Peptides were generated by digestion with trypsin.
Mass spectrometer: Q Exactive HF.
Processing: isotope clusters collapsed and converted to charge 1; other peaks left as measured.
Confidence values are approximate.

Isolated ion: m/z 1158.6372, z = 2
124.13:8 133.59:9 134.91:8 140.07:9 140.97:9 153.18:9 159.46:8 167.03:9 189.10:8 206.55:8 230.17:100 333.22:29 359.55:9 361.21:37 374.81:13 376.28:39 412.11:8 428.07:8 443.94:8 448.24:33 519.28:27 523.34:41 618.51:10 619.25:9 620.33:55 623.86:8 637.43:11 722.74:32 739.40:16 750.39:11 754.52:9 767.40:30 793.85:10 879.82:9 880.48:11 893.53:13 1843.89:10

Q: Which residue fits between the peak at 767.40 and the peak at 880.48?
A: A gap of 113.08 fits leucine or isoleucine (L/I), residue mass 113.08.

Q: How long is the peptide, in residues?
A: 17 residues long.

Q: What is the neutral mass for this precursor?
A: The calculation (m/z − 1.00728) × 2 returns 2315.260 Da.

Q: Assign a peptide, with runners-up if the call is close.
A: (tmt)-MSATFIGNSTAIQELFK(tmt)
Probability correct: 0.85
Alternatives: other (0.15)

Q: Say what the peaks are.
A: intact tag at 230.17; b4+ at 620.33; y2+ at 523.34; y1+ at 376.28; b1+ at 361.21; b2+ at 448.24; b5+ at 767.40; a1+ at 333.22; b3+ at 519.28; a5+ at 739.40; y5+ at 893.53; b6+ at 880.48

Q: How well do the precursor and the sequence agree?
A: That is an error of -0.1 ppm, since the calculated m/z is 1158.6373.

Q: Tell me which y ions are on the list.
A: y1, y2 and y5.

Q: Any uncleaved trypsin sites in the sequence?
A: No missed cleavages.